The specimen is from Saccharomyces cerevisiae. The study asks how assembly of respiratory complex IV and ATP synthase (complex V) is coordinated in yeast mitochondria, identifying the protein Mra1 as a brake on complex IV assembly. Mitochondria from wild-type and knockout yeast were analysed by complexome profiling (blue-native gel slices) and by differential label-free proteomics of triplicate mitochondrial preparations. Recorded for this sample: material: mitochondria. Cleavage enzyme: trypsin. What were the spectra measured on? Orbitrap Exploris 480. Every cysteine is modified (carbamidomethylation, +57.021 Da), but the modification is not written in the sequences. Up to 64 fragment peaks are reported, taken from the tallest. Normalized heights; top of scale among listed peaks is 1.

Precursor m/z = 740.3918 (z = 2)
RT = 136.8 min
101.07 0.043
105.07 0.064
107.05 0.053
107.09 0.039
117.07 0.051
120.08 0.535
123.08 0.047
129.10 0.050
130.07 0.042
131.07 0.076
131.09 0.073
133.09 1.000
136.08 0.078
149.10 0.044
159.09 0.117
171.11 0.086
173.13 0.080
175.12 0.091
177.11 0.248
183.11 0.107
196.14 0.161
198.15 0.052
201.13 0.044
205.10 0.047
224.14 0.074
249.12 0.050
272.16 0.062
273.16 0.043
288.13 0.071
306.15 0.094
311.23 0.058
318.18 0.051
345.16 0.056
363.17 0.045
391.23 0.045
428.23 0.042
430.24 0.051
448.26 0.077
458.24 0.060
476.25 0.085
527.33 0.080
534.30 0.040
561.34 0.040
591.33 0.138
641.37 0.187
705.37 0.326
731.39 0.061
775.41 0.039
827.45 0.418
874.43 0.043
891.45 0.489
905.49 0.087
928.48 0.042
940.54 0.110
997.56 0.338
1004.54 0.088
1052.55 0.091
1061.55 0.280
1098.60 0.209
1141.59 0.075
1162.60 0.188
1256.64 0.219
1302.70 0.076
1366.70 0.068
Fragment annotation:
y1 175.12
y4 534.30
y5 591.33
y6 705.37
y7 891.45
y8 1004.54
y9 1061.55
y10 1162.60
y12 1366.70
b2 171.11
b3 318.18
b5 476.25
b7 775.41
y5-CH4SO 527.33
y6-CH4SO 641.37
y7-CH4SO 827.45
y7-NH3 874.43
y8-CH4SO 940.54
y9-CH4SO 997.56
y12-CH4SO 1302.70
b5-H2O 458.24
b9-H2O 928.48
a5 448.26
prec-H2O++ 731.39
internal TGL 272.16
internal GFT-H2O 288.13
internal GFT 306.15
internal GFTG 363.17
immonium F 120.08
immonium W 159.09
Peptide matches:
* IGFTGLWNGLM[Oxidation]VR	99%
PTMs: oxidation on M11; Calculated monoisotopic mass: 1478.7704 Da; Precursor mass error: -0.9 ppm; Bond coverage: 10 of 12; Measured neutral mass: 1478.769 Da